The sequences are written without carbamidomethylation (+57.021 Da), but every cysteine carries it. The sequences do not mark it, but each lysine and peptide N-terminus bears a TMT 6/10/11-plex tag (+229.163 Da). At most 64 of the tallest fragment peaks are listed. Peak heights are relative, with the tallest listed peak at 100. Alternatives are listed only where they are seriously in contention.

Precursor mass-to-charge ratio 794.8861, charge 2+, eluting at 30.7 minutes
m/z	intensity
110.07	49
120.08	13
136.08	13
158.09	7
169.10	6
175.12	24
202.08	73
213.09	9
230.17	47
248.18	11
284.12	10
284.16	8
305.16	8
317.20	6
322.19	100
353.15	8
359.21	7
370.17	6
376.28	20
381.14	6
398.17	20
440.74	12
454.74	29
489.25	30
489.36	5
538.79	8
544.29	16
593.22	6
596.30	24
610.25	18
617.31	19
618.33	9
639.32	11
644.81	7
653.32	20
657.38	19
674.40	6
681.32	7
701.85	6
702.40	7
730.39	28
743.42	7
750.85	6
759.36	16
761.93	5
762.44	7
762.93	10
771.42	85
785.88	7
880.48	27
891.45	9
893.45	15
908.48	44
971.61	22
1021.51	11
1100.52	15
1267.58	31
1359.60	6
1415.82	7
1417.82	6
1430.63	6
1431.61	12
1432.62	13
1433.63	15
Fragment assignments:
120.08,Imm-F
136.08,Imm-Y
158.09,y1-NH3
175.12,y1
230.17,cleaved tag
305.16,y2-NH3
317.20,b1
322.19,y2
489.25,b3
617.31,b4
702.40,a5
730.39,b5
785.88,parent-H2O^2
893.45,b6
1021.51,b7
1100.52,y8
1267.58,b9
Candidate sequences: {"SGDQLYQMDFR": 0.99}
Mods: only the fixed ones; Mass error: +1.4 ppm; Matched intensity: 34%; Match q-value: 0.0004; Order not shown by the fragments: G2-D3, M8-D9

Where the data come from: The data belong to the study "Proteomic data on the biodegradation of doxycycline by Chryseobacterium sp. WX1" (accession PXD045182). Taxonomy: Chryseobacterium sp. P567. Sample conditions: strain: WX1; material: cells; time: 24 h; medium: doxycycline degradation medium. The protease used was trypsin. Mass spectrometer Orbitrap Exploris 480, fragmentation HCD.